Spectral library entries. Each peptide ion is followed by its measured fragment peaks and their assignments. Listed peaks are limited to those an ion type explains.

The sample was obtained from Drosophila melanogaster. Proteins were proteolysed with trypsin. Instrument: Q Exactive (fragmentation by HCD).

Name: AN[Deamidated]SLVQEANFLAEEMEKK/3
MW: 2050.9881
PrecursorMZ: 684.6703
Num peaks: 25
101.071 13 Q immonium
102.055 15 E immonium
120.081 100 F immonium
129.102 48 y1-H2O
130.086 14 y1-NH3
147.113 21 y1
173.128 13 internal-SL-CO
187.071 16 b2
201.123 16 internal-SL
228.134 17 internal-VQ
233.164 26 internal-FL-CO
256.092 12 b3-H2O
261.159 11 internal-FL
275.207 21 y2
298.139 13 internal-N[Deamidated]SL-H2O
316.149 10 internal-N[Deamidated]SL
369.175 12 b4-H2O
535.290 11 y4
664.330 13 y5
774.872 12 y13-H2O^2
775.368 21 y6-H2O
793.372 18 y6
864.411 50 y7
928.438 11 b9
977.493 22 y8
Confidence: almost certain

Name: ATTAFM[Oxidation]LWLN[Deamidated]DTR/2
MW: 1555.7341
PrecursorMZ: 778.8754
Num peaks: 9
120.081 55 F immonium
159.092 53 W immonium
256.130 32 b3-H2O
276.167 100 y2
391.197 33 y3
506.224 37 y4
619.305 27 y5
805.385 32 y6
918.470 23 y7
Confidence: almost certain

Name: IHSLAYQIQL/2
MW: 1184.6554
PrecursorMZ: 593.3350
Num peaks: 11
101.071 34 Q immonium
110.071 40 H immonium
136.075 100 Y immonium
242.149 51 y2-H2O
243.133 30 y2-NH3
251.149 26 b2
260.160 12 y2
338.181 12 b3
522.303 30 b5
685.366 22 b6
813.424 32 b7
Confidence: almost certain

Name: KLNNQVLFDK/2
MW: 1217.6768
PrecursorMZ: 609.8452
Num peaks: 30
101.071 4 Q immonium
101.108 7 a1
120.081 25 F immonium
129.102 100 y1-H2O
130.086 27 y1-NH3
147.113 41 y1
224.175 5 b2-H2O
242.185 5 b2
243.108 4 internal-NQ
244.129 4 y2-H2O
262.139 36 y2
342.179 5 internal-LNN
357.151 9 internal-NNQ
409.207 28 y3
456.219 9 internal-NNQV
522.292 18 y4
581.300 6 b5-NH3
598.332 8 b5
601.336 8 p-NH3^2
621.359 8 y5
680.376 6 b6-NH3
697.399 12 b6
793.452 5 b7-NH3
810.484 10 b7
863.458 6 y7
960.472 4 y8-NH3
977.506 16 y8
1072.579 5 b9
1073.572 5 y9-NH3
1090.593 11 y9
Confidence: almost certain